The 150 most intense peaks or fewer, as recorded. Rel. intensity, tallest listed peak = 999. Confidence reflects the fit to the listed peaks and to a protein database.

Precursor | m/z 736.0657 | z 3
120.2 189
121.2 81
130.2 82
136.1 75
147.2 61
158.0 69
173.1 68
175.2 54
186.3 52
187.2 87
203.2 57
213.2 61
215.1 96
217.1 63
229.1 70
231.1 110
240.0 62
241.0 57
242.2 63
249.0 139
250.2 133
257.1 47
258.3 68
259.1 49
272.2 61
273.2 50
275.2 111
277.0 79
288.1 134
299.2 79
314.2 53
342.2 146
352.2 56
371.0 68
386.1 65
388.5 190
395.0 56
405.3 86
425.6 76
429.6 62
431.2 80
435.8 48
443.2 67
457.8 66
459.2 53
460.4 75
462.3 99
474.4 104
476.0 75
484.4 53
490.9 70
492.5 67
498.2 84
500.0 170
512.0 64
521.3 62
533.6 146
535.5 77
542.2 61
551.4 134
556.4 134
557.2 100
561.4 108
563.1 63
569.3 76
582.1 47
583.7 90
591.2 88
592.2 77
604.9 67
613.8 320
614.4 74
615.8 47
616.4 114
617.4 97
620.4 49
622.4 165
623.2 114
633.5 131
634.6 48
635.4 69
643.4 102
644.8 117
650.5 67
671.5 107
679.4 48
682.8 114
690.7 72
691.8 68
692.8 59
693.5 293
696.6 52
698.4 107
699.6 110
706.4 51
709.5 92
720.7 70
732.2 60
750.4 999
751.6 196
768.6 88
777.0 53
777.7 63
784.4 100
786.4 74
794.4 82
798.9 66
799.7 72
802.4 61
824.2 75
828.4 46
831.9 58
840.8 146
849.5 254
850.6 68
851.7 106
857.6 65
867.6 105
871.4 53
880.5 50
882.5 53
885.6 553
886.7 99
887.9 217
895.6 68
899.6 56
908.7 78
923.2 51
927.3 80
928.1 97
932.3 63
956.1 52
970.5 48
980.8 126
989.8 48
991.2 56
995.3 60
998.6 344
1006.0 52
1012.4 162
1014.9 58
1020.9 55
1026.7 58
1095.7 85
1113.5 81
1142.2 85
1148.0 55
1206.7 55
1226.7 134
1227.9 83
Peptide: LTDGKGVDVILDMVGAAYLQK
Confidence: high, 99%
Molecular formula: C98H164N24O31S
Theoretical neutral mass: 2205.1715 Da
Precursor mass error: +1.7 ppm
Share of listed intensity explained: 35%
Backbone bonds with an ion: 15 of 20
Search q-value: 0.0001
Stretches of unproven order: L1-T2, D3-V7
Ions assigned: 130.2 y(1)-17 | 136.1 immonium Y | 147.2 y(1) | 187.2 a(2) | 215.1 b(2) | 275.2 y(2) | 388.5 y(3) | 500.0 b(10)^2+ | 551.4 y(4) | 556.4 b(11)^2+ | 613.8 b(12)^2+ | 622.4 y(5) | 671.5 b(7) | 679.4 b(13)^2+ | 693.5 y(6) | 750.4 y(7) | 751.6 y(7) iso1 | 768.6 y(14)^2+ | 786.4 b(8) | 849.5 y(8) | 850.6 y(8) iso1 | 885.6 b(9) | 886.7 b(9) iso1 | 998.6 b(10) | 1095.7 y(10) | 1226.7 b(12) | 1227.9 b(12) iso1

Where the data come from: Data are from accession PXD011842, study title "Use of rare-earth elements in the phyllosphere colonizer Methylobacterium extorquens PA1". Organism(s): Methylorubrum extorquens PA1. Sample conditions: strain: PA1; material: bacterial cells. Proteins were cut into peptides with trypsin. The instrument in this experiment was Orbitrap Fusion; ions were fragmented by HCD. MS2 resolution: low (0.5 m/z tolerance).